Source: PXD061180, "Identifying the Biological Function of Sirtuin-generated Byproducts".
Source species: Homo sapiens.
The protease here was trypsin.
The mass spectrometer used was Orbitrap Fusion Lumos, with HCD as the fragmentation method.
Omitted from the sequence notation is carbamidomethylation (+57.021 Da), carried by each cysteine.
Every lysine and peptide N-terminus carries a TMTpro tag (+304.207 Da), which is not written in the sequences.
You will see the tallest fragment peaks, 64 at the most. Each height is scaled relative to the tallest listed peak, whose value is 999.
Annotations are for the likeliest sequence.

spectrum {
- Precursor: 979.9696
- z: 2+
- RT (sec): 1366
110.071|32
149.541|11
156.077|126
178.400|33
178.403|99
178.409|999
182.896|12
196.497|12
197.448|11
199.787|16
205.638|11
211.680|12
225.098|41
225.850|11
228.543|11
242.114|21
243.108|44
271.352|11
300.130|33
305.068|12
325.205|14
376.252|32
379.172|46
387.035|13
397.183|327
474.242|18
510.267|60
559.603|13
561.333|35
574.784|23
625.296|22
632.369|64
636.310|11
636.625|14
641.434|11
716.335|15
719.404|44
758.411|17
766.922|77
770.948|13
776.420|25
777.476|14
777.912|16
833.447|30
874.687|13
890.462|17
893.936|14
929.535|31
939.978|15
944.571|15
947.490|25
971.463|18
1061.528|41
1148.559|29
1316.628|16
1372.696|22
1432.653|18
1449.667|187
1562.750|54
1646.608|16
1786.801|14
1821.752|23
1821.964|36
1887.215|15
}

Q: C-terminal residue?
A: That is histidine (H).

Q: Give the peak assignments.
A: immonium H at 110.071, y1 at 156.077, y2-H2O at 225.098, int(PGS) at 242.114, y2 at 243.108, y3 at 300.130, b1 at 376.252, y4-H2O at 379.172, y4 at 397.183, y5 at 510.267, b4 at 561.333, y6 at 625.296, b5 at 632.369, b6 at 719.404, b7-H2O at 758.411, b7 at 776.420, b8 at 833.447, b9 at 890.462, b10 at 947.490, precursor-NH3²⁺ at 971.463, b11 at 1061.528, b12 at 1148.559, b13-H2O at 1316.628, b14-NH3 at 1432.653, b14 at 1449.667, b15 at 1562.750

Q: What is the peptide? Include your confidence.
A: AGGAASGGGGNSWDLPGSH
P(correct): 99%
Also possible: none